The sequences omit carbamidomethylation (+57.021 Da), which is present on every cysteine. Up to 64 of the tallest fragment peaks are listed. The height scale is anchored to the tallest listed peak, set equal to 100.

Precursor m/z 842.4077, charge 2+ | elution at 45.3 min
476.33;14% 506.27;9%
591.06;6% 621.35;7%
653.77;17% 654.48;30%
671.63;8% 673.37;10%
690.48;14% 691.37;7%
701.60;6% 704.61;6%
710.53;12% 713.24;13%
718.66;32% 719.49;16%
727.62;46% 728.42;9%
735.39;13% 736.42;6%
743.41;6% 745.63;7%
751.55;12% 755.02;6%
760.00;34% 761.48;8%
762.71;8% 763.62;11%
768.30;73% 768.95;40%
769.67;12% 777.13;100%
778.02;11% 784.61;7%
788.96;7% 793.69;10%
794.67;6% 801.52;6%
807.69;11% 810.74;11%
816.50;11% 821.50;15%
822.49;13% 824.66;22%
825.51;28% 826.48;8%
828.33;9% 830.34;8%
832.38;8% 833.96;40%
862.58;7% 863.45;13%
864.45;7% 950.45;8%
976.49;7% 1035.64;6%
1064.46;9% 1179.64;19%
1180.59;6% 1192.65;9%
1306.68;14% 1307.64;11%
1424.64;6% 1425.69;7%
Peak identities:
476.33  b4-NH3
506.27  y4
621.35  b5
727.62  b12 2+
735.39  b6
736.42  b6 M+1
777.13  b13 2+
821.50  y7
863.45  b7
864.45  b7 M+1
950.45  b8
1064.46  b9
1306.68  b11
1307.64  b11 M+1
1425.69  a12
Sequence: KYNSQNQSNNQFVL, probability 0.99
Mods: none; Chemical formula: C72H110N22O25; Share of listed intensity explained: 29%; Cleavages seen: 9 of 13; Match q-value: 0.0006; Species: Homo sapiens; Measured neutral mass: 1682.801 Da; Peptide ends: one end was not made by the enzyme; Stretches of unproven order: K1-Q5

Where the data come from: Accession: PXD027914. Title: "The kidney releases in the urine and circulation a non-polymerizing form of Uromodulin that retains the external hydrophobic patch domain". Species sampled: Homo sapiens. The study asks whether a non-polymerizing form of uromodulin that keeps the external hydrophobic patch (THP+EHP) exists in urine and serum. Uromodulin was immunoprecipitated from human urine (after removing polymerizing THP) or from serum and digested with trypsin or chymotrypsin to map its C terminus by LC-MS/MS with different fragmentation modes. Experimental condition: method: Orbitrap Fusion Lumos, trypsin digest, CID. The digesting enzyme was trypsin. The technique used to fragment the peptides was CID. The fragment scans are low resolution (about ±0.5 m/z).